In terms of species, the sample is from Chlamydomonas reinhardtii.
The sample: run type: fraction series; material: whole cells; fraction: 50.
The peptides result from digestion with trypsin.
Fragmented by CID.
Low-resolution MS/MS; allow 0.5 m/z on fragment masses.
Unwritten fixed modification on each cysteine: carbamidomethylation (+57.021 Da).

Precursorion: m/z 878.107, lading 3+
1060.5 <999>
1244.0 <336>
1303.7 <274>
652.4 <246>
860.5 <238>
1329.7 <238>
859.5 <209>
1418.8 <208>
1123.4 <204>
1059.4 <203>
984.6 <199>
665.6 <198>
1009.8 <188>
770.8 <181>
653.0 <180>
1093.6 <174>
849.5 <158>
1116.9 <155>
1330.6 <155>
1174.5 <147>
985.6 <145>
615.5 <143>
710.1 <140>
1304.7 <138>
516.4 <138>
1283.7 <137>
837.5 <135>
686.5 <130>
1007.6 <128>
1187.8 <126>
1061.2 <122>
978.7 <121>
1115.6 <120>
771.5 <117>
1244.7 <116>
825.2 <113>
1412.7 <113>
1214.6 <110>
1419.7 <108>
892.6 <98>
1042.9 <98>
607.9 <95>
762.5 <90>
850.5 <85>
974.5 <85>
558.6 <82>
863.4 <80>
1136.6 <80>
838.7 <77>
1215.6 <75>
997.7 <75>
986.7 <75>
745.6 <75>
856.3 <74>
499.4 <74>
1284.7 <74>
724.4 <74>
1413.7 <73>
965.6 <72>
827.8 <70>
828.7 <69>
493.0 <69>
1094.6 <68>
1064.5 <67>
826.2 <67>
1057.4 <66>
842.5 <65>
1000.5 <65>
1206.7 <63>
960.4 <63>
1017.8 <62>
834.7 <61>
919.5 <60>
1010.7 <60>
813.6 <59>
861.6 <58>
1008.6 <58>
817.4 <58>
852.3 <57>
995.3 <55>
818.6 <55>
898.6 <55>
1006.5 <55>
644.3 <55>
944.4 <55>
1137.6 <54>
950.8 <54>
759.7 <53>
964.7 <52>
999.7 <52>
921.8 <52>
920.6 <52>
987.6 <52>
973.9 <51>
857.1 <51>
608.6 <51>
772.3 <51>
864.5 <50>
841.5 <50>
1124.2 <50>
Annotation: 1060.5 [y18-H2O++ or y18-NH3++]; 1244.0 [b21++]; 1303.7 [y11]; 652.4 [y11++]; 1329.7 [b11]; 1418.8 [y12]; 1123.4 [b19++]; 984.6 [b8]; 665.6 [b11++]; 1009.8 [b17++]; 1093.6 [y9]; 849.5 [y7]; 1330.6 [b11 isotope]; 985.6 [b8 isotope]; 615.5 [y5]; 710.1 [y12++]; 1304.7 [y11 isotope]; 516.4 [y4]; 837.5 [b7]; 686.5 [y6]; 978.7 [y8]; 1115.6 [b9]; 825.2 [y14++]; 1214.6 [b10]; 1419.7 [y12 isotope]; 892.6 [b15++]; 607.9 [b10++]; 850.5 [y7 isotope]; 558.6 [b9++]; 838.7 [b7 isotope]; 1215.6 [b10 isotope]; 724.4 [b6]; 1094.6 [y9 isotope]; 1206.7 [y10]; 898.6 [y15++]
Match: KM[+15.9949]GYEVLFMVDPIDEYAVQQLK 99%
Formula: C120H186N26O36S2; Matched intensity: 52%; Backbone bonds with an ion: 15 of 21; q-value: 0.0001; Protein: Histidine kinase/HSP90-like ATPase domain-containing protein (CHLRE_09g386750v5, A8J1U1); Organism: Chlamydomonas reinhardtii